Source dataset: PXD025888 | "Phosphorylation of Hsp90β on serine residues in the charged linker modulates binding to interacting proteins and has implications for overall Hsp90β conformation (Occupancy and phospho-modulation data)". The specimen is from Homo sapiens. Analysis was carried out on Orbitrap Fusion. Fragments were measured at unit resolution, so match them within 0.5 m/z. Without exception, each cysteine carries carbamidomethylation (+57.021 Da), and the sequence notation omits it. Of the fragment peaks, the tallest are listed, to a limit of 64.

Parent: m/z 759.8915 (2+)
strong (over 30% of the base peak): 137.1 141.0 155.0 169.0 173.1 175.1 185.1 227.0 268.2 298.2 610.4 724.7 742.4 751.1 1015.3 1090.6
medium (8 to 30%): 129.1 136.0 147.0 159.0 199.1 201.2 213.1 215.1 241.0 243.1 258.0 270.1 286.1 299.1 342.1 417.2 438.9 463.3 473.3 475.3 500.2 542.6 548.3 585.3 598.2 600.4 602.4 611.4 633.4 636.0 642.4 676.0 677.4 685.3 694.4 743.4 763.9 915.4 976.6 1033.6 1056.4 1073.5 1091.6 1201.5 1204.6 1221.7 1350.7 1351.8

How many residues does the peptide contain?
13 residues long.

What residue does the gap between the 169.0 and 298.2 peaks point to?
The residue matching the gap of 129.2 is glutamate (E), residue mass 129.0.

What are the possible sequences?
APEMTNELK(+8)NDLK(+8) 98%

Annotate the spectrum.
  137.1 y1-H2O+
  141.0 a2+
  155.0 y1+
  169.0 b2+
  268.2 y2+
  270.1 a3+
  298.2 b3+
  633.4 y5+
  676.0 y11++
  724.7 y12++
  751.1 precursor-H2O++
  1073.5 y9-NH3+
  1090.6 y9+
  1091.6 y9+ isotope
  1204.6 y10-NH3+
  1221.7 y10+
  1350.7 y11+
  1351.8 y11+ isotope

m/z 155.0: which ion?
The identity of the m/z 155.0 peak is y1+: the last residue (K), charge 1+.